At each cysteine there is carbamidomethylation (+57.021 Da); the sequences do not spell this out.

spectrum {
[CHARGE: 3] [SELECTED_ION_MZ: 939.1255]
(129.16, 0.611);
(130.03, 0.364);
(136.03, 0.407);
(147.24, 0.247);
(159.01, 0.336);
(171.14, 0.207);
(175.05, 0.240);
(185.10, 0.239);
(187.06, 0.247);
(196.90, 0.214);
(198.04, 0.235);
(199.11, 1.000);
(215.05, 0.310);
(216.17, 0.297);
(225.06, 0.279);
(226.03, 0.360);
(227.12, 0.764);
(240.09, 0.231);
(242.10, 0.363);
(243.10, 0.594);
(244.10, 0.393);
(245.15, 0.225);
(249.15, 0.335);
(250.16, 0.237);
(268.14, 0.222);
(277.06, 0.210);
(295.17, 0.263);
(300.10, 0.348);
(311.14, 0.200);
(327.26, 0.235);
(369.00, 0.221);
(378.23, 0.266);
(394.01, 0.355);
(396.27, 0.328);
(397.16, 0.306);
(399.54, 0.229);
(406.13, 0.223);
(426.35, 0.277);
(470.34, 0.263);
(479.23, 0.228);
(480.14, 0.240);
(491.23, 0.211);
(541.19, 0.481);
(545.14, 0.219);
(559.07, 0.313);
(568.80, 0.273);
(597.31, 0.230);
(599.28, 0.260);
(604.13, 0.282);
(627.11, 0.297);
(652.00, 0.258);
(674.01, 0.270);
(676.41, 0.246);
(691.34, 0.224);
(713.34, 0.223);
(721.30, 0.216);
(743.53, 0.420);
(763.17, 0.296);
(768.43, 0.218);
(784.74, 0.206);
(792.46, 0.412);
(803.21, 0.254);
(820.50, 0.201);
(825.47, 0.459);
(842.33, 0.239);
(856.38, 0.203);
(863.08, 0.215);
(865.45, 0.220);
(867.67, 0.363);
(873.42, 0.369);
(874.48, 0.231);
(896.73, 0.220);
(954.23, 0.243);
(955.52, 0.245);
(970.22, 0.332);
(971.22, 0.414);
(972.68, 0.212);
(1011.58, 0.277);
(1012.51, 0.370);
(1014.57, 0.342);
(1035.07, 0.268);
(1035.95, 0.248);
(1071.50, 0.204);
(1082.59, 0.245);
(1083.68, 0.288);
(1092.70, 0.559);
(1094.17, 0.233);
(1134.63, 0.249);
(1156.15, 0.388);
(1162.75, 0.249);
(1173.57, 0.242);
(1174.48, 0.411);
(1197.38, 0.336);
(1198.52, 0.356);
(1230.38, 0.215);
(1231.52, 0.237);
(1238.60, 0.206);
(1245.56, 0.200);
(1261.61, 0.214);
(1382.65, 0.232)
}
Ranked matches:
* QNSTTTGVSVIMNTALDKEGQVFCSK - 0.90
Mods: only the fixed ones
Chemical formula: C117H195N33O43S2
Monoisotopic mass: 2814.3528 Da
Mass error: +0.7 ppm
Bond coverage: 12 of 25
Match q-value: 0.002
Ion assignments: 147.24 is y1; 394.01 is y3; 541.19 is y4; 768.43 is y6; 825.47 is y7; 954.23 is y8; 1082.59 is y9; 1197.38 is y10; 599.28 is y10^2; 691.34 is y12^2; 970.22 is y17^2; 896.73 is y25^3; 243.10 is b2; 867.67 is b17^2; 225.06 is b2-H2O; 1071.50 is b11-NH3; 215.05 is a2

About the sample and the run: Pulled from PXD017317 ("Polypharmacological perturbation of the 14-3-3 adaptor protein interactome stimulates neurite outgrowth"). Source organism: Rattus norvegicus. Recorded for this sample: material: cortical neuron lysate; time: 7 days in vitro; extract: GST-14-3-3 epsilon pull-down. Protein digestion was performed with trypsin. Instrument: Orbitrap Fusion. Fragment tolerance: 0.5 m/z.